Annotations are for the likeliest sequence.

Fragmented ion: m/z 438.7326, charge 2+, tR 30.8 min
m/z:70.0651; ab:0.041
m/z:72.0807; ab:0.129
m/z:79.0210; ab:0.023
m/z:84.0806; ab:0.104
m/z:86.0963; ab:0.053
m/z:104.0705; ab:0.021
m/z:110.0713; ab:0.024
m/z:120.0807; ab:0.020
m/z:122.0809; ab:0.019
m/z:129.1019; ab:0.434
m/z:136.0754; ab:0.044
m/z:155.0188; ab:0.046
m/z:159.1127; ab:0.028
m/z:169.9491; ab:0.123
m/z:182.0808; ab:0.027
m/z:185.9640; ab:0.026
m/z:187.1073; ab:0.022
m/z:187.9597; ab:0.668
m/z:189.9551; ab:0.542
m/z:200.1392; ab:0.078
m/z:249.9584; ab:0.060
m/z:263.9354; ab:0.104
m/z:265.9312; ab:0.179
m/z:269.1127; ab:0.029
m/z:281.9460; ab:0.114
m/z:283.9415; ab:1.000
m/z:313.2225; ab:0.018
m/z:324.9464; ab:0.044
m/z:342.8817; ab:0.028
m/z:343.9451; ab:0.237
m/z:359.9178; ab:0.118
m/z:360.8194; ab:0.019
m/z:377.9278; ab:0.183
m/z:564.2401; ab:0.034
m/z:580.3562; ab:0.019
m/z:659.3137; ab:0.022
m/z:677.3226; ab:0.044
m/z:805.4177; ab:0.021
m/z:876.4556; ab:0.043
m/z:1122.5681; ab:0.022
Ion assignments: 84.0806 is immonium K-NH3; 86.0963 is immonium L/I; 110.0713 is immonium H; 136.0754 is immonium Y; 182.0808 is y1+; 200.1392 is b2+; 269.1127 is y2+; 313.2225 is b3+; 564.2401 is y5+; 659.3137 is y6-H2O+; 677.3226 is y6+; 805.4177 is y7+; 876.4556 is precursor+
First choice: AKLTGHSY
Match probability: 0.90
Close rivals: none found
Modifications: none | Mass error: +0.6 ppm | Bond coverage: 5 of 7 | Organism: Homo sapiens | Order not fixed by the main ion series: T4-H6

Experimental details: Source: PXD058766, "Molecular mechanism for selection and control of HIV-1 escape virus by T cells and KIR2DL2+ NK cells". The study covers Homo sapiens and Human immunodeficiency virus 1. Sample conditions: strain: CD4.221-C*12:02; material: B lymphoblastoid cells; treatment: HIV-1 NL4-3 infection; genotype: virus wild type; time: 3 days post infection; extract: HLA class I peptides (W6/32 immunoprecipitation); fraction: odd fraction pool. Digestion protocol: none (no protease). Instrument | Q Exactive HF.